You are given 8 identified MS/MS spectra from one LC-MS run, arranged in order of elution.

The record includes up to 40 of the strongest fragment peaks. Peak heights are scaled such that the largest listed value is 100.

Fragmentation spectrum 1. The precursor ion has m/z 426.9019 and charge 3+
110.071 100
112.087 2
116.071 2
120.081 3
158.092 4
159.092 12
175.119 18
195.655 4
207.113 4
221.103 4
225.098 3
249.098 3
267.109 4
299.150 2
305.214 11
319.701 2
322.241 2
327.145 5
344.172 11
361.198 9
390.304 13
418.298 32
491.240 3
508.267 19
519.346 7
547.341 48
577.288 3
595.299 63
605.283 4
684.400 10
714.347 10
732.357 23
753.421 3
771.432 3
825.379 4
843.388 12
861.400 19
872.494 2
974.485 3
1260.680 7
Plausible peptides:
- (tmtpro)-IEHSFWR: firm
Formula: C54[13C]7H88N14[15N]2O14 | Mass error: -0.2 ppm | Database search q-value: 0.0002 | From protein: DNA damage-binding protein 1 (Ddb1, Q9ESW0) | Taxon: Rattus norvegicus
Ions assigned: 110.071 is imm. H | 112.087 is imm. R-NH3 | 120.081 is imm. F | 158.092 is y1-NH3 | 159.092 is imm. W | 175.119 is y1 | 225.098 is HS internal | 249.098 is EH-H2O internal | 267.109 is EH internal | 305.214 is intact tag | 344.172 is y2-NH3 | 361.198 is y2 | 390.304 is a1 | 418.298 is b1 | 491.240 is y3-NH3 | 508.267 is y3 | 519.346 is a2 | 547.341 is b2 | 577.288 is y4-H2O | 595.299 is y4 | 684.400 is b3 | 714.347 is y5-H2O | 732.357 is y5 | 753.421 is b4-H2O | 771.432 is b4 | 843.388 is y6-H2O | 861.400 is y6

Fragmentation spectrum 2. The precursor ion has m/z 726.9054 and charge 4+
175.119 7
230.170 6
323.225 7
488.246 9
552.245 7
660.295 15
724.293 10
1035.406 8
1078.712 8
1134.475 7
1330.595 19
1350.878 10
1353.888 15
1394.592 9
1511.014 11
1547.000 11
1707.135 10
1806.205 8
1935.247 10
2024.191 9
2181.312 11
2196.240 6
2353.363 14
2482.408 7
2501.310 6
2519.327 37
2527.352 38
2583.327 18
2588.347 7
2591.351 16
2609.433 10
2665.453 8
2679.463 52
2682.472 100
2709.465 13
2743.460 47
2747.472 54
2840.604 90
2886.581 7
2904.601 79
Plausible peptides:
- (tmtpro)-IK(tmtpro)VEK(tmtpro)PVVEMDGDEM(ox)TR: good
Formula: C107[13C]21H217N25[15N]6O39S2 | Mass error: +0.2 ppm | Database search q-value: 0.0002
Ions assigned: 175.119 is y1 | 488.246 is y4-CH4SO | 552.245 is y4 | 660.295 is y6-CH4SO | 724.293 is y6 | 1035.406 is y9-CH4SO | 1078.712 is b4 | 1134.475 is y10-CH4SO | 1330.595 is y12-CH4SO | 1394.592 is y12 | 1511.014 is b5 | 1707.135 is b7 | 1806.205 is b8 | 1935.247 is b9 | 2181.312 is b11 | 2353.363 is b13 | 2482.408 is b14 | 2904.601 is prec

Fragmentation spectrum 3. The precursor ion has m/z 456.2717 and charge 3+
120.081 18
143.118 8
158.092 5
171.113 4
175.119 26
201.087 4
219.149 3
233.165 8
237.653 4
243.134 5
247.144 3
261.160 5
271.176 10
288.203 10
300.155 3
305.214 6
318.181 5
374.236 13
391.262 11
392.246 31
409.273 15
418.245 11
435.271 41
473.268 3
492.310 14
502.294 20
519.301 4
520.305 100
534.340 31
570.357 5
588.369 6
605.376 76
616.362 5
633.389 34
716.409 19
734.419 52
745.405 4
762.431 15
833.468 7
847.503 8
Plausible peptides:
- (tmtpro)-SQLEAVFLR: firm
Formula: C56[13C]7H104N14[15N]2O17 | Mass error: -0.6 ppm | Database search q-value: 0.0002 | From protein: 5'-3' exonuclease PLD3 (Pld3, Q5FVH2) | Taxon: Rattus norvegicus
Ions assigned: 120.081 is imm. F | 143.118 is AV-CO internal | 158.092 is y1-NH3 | 171.113 is AV internal | 175.119 is y1 | 201.087 is EA internal | 219.149 is VF-CO internal | 233.165 is FL-CO internal | 243.134 is LE internal | 247.144 is VF internal | 261.160 is FL internal | 271.176 is y2-NH3 | 288.203 is y2 | 300.155 is EAV internal | 305.214 is intact tag | 318.181 is AVF internal | 392.246 is b1 | 418.245 is y3-NH3 | 435.271 is y3 | 492.310 is a2 | 502.294 is b2-H2O | 520.305 is b2 | 534.340 is y4 | 605.376 is y5 | 616.362 is b3-NH3 | 633.389 is b3 | 716.409 is y6-H2O | 734.419 is y6 | 745.405 is b4-NH3 | 762.431 is b4 | 833.468 is b5 | 847.503 is y7

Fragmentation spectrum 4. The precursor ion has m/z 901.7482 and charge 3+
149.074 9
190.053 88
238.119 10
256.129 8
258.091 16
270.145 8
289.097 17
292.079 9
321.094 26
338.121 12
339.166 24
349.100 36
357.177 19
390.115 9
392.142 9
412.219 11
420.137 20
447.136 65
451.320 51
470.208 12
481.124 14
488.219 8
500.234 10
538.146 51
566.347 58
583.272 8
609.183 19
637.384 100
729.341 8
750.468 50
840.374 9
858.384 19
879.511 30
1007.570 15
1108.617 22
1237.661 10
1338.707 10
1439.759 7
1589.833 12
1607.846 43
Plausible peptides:
- (ac)-M(ox)MC(cam)GAPSATMPATTETQEIADK(tmtpro): good
Formula: C104[13C]7H184N26[15N]2O41S4 | Mass error: -0.2 ppm | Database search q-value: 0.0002 | From protein: Cystatin-B (Cstb, P01041) | Taxon: Rattus norvegicus
Ions assigned: 190.053 is b1 | 238.119 is APS-H2O internal | 256.129 is APS internal | 270.145 is PAT internal | 289.097 is C(cam)GA internal | 292.079 is MC(cam) internal | 321.094 is b2 | 349.100 is MC(cam)G internal | 357.177 is PSAT internal | 420.137 is MC(cam)GA internal | 451.320 is y1 | 481.124 is b3 | 488.219 is PSATM internal | 500.234 is PATTE internal | 538.146 is b4 | 566.347 is y2 | 609.183 is b5 | 637.384 is y3 | 750.468 is y4 | 879.511 is y5 | 1007.570 is y6 | 1108.617 is y7 | 1237.661 is y8 | 1338.707 is y9 | 1439.759 is y10 | 1589.833 is y12-H2O | 1607.846 is y12

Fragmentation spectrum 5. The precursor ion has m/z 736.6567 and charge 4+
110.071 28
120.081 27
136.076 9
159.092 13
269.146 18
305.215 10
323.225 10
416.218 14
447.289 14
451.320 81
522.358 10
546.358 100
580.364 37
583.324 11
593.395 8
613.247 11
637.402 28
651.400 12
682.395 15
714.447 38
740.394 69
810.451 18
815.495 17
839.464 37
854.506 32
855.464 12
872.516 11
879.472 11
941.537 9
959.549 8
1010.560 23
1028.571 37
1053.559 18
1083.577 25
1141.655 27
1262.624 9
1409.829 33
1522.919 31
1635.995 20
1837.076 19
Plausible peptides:
- (tmtpro)-AAVPATGSSLLLSSMTVDVVC(cam)EK(tmtpro): firm
Formula: C115[13C]14H221N27[15N]4O41S2 | Mass error: +0.8 ppm | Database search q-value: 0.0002 | From protein: Kinase D-interacting substrate of 220 kDa (Kidins220, Q9EQG6) | Taxon: Rattus norvegicus
Ions assigned: 305.215 is intact tag | 447.289 is b2 | 451.320 is y1 | 546.358 is b3 | 580.364 is y2 | 714.447 is b5 | 740.394 is y3 | 815.495 is b6 | 839.464 is y4 | 854.506 is b7-H2O | 872.516 is b7 | 941.537 is b8-H2O | 959.549 is b8 | 1028.571 is b9-H2O | 1053.559 is y6 | 1141.655 is b10-H2O

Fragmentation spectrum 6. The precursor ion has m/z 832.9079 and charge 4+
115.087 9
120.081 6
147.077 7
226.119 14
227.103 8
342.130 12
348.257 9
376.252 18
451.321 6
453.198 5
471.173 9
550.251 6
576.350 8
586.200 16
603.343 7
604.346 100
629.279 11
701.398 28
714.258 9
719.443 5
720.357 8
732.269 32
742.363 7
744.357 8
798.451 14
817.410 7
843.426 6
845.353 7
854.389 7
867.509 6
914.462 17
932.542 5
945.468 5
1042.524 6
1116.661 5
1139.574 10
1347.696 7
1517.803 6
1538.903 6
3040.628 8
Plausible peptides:
- (tmtpro)-APMPPPPPEEVAPQPDSSLEILPEDEDGA: good
Formula: C140[13C]7H227N31[15N]2O52S | Mass error: -0.1 ppm | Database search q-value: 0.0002 | From protein: TBC1 domain family member 17 (Tbc1d17, A6JAS9) | Taxon: Rattus norvegicus
Ions assigned: 147.077 is y2 | 226.119 is PQ internal | 227.103 is PE internal | 342.130 is PED internal | 348.257 is a1 | 376.252 is b1 | 453.198 is PPEE internal | 471.173 is PEDE internal | 550.251 is PPPEE internal | 576.350 is a3 | 586.200 is PEDED internal | 604.346 is b3 | 629.279 is PDSSLE internal | 701.398 is b4 | 714.258 is y7-H2O | 732.269 is y7 | 798.451 is b5 | 845.353 is y8 | 1347.696 is b10 | 1517.803 is b12

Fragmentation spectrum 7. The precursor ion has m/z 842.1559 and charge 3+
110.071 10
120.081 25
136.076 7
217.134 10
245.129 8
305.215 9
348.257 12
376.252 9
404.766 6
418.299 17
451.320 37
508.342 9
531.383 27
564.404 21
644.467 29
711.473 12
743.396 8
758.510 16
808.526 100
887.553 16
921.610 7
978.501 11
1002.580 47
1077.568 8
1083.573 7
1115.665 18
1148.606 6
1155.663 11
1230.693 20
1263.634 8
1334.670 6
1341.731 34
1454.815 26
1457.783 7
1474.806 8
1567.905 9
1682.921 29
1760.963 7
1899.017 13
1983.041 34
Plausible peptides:
- (tmtpro)-LIINEDLDSGTQIPFIK(tmtpro): firm
Formula: C103[13C]14H192N22[15N]4O34 | Mass error: +0.5 ppm | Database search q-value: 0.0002 | From protein: ARB2 cotranscriptional regulator A (Arb2a, A0A1W2Q630) | Taxon: Rattus norvegicus
Ions assigned: 120.081 is imm. F | 217.134 is PF-CO internal | 245.129 is PF internal | 305.215 is intact tag | 404.766 is y4^2 | 418.299 is b1 | 451.320 is y1 | 531.383 is b2 | 564.404 is y2 | 644.467 is b3 | 711.473 is y3 | 758.510 is b4 | 808.526 is y4 | 887.553 is b5 | 921.610 is y5 | 1002.580 is b6 | 1115.665 is b7 | 1230.693 is b8 | 1457.783 is b11-H2O

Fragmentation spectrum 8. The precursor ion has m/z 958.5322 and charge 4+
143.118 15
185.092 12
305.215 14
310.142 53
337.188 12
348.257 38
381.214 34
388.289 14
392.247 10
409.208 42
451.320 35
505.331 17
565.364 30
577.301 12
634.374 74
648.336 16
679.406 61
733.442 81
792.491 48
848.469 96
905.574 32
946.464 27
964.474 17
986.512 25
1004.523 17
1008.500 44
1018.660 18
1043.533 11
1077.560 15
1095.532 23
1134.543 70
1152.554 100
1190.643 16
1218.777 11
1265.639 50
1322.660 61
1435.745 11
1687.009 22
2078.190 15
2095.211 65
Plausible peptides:
- (tmtpro)-SLEVDC(cam)SGLGLTTVPPDVPAATQSLLLLNNK(tmtpro): firm
Formula: C156[13C]14H286N38[15N]4O54S | Mass error: +0.0 ppm | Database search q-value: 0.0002 | From protein: RCG29987 (Lrtm2, A6IL81) | Taxon: Rattus norvegicus
Ions assigned: 305.215 is intact tag | 310.142 is PPD internal | 392.247 is b1 | 409.208 is VPPD internal | 451.320 is y1 | 505.331 is b2 | 565.364 is y2 | 577.301 is PPDVPA internal | 634.374 is b3 | 679.406 is y3 | 733.442 is b4 | 792.491 is y4 | 848.469 is b5 | 905.574 is y5 | 1008.500 is b6 | 1018.660 is y6 | 1095.532 is b7 | 1134.543 is b8-H2O | 1152.554 is b8 | 1218.777 is y8 | 1265.639 is b9 | 1322.660 is b10 | 1435.745 is b11 | 1687.009 is y13 | 2078.190 is y17-NH3 | 2095.211 is y17

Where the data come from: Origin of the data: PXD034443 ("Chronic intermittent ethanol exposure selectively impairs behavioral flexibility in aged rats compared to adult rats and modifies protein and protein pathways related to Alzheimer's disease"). Taxon: Rattus norvegicus. Conditions of this sample: material: hippocampus; time: aged (70 weeks old at start); tmt mix: ethanol gavage and water gavage rats; fraction: 8. Protease used: trypsin. Instrument of acquisition: Q Exactive HF.